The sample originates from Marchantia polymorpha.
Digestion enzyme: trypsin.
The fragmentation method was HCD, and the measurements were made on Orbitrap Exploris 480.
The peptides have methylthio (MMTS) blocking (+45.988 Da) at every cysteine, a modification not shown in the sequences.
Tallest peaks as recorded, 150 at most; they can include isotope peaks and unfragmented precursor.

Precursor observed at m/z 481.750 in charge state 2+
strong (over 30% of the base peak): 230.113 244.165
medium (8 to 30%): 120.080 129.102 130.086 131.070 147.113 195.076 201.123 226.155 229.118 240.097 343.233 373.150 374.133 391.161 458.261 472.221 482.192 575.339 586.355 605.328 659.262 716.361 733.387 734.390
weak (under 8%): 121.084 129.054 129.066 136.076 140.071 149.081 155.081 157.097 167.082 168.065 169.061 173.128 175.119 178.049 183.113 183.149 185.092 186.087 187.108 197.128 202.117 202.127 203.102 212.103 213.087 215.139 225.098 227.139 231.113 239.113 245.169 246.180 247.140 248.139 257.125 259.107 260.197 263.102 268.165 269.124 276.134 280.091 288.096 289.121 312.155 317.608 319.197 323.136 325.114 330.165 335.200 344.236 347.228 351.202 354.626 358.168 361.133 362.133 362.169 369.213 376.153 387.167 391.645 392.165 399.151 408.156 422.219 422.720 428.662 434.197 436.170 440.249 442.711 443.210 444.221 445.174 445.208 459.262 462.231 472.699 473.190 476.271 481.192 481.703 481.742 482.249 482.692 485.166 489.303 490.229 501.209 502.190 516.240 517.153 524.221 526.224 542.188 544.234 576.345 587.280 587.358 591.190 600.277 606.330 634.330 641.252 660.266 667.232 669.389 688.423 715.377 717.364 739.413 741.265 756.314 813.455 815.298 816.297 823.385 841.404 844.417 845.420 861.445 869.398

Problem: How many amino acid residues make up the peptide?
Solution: Residues: 8.

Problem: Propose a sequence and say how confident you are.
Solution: TQQFDVPK (0.99)

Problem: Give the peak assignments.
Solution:
mz,ion
120.080,immonium F
121.084,immonium F M+1
129.102,y1-H2O
130.086,y1-NH3
147.113,y1
197.128,internal VP
202.117,a2
212.103,b2-H2O
213.087,b2-NH3
226.155,y2-H2O
227.139,y2-NH3
230.113,b2
244.165,y2
245.169,y2 M+1
248.139,internal QF-CO
257.125,internal QQ
263.102,internal FD
276.134,internal QF
312.155,internal DVP
343.233,y3
344.236,y3 M+1
358.168,b3
362.169,internal FDV
391.161,internal QFD
392.165,internal QFD M+1
422.219,y7-H2O^2
422.720,y7-H2O^2 M+1
440.249,y4-H2O
458.261,y4
459.262,y4 M+1
490.229,internal QFDV
605.328,y5
606.330,y5 M+1
715.377,y6-H2O
716.361,y6-NH3
717.364,y6-NH3 M+1
733.387,y6
734.390,y6 M+1
844.417,y7-NH3
845.420,y7-NH3 M+1
861.445,y7
Probable co-eluting peptide: EREEDPIVETVK/3 at m/z 481.91, with y2 246.180, y3 347.228, y4 476.271, b4 544.234, y5 575.339, b5 659.262, y6 688.423, b6 756.314, b7 869.398